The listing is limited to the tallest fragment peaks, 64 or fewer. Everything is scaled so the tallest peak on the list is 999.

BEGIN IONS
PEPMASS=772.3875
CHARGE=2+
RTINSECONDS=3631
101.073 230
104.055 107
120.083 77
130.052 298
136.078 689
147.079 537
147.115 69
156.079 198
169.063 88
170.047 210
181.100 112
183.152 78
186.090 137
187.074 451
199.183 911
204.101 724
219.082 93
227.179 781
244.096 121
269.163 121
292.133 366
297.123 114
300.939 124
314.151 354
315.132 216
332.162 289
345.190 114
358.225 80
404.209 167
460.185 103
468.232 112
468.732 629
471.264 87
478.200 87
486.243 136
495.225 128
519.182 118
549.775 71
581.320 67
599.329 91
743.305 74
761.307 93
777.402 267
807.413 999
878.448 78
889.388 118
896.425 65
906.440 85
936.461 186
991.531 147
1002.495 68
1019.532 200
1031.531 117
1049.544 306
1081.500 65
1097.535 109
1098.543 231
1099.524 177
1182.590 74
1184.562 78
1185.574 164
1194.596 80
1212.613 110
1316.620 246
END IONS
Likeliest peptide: IIMSPIQELYQGQ and an aluminium ion in place of three protons (+23.958 Da), position not fixed by the fragments (good)
Assignments: y(1) at 147.08, y(2) at 204.10, y(3) at 332.16, y(4) at 495.23, y(6) at 761.31, y(7) at 889.39, y(9) at 1099.52, b(2) at 227.18, b(3) at 358.23, b(8) at 936.46, b(9) at 1049.54, b(10) at 1212.61, y(1)-NH3 at 130.05, y(2)-H2O at 186.09, y(2)-NH3 at 187.07, y(3)-H2O at 314.15, y(3)-NH3 at 315.13, y(4)-NH3 at 478.20, y(6)-H2O at 743.31, y(9)-H2O at 1081.50, b(9)-H2O at 1031.53, b(10)-H2O at 1194.60, a(2) at 199.18, int. MS at 219.08, int. YQ at 292.13, immonium Q at 101.07, immonium M at 104.06, immonium Y at 136.08

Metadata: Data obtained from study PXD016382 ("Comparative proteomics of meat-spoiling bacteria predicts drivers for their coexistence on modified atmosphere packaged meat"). Sample details: material: bacterial cells; medium: meat simulation medium; time: exponential growth phase. The digestion used trypsin. Instrument and fragmentation method: Q Exactive HF-X, HCD.